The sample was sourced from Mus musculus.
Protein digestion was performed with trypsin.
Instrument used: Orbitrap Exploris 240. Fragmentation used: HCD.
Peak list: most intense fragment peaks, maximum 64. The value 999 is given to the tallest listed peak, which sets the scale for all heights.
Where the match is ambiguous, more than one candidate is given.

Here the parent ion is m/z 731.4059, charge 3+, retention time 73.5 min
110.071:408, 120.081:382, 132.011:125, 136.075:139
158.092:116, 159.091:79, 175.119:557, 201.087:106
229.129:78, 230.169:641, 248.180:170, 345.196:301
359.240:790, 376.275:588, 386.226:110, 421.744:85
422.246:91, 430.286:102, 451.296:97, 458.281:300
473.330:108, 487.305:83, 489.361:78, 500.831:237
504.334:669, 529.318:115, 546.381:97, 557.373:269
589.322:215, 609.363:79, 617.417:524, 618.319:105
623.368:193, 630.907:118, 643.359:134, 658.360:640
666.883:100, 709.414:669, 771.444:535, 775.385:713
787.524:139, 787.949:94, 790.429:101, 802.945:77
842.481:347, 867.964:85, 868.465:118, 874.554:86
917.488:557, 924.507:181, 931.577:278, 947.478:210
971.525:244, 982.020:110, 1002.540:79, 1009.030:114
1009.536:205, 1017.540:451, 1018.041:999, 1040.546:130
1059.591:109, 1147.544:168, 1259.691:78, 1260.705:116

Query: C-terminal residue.
Arginine (R).

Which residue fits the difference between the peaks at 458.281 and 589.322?
The gap equals 131.041 and corresponds to methionine (M), which has a residue mass of 131.040.

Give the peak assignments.
158.092 = y1-NH3 | 175.119 = y1 | 229.129 = y2-NH3 | 230.169 = tag ion | 345.196 = b1 | 359.240 = y3 | 430.286 = a2 | 458.281 = b2 | 589.322 = b3 | 618.319 = y6 | 623.368 = b7++ | 666.883 = b8++ | 709.414 = y11++ | 775.385 = b5 | 787.949 = b10++ | 867.964 = y14++ | 868.465 = y14++ M+1 | 917.488 = b13++ | 924.507 = y15++ | 947.478 = y9

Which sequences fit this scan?
(tmt)-DLMADLK(tmt)SEISGDLAR - 0.99

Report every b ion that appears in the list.
b1, b2, b3, b5, b7, b8, b10 and b13.

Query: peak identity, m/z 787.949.
The peak at m/z 787.949 is assigned to b10++, which represents the first 10 residues (DLMADLKSEI), charge 2+.

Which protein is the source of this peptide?
Annexin A6 (Anxa6, P14824), residues 412 to 427 (shared; other genes: 1).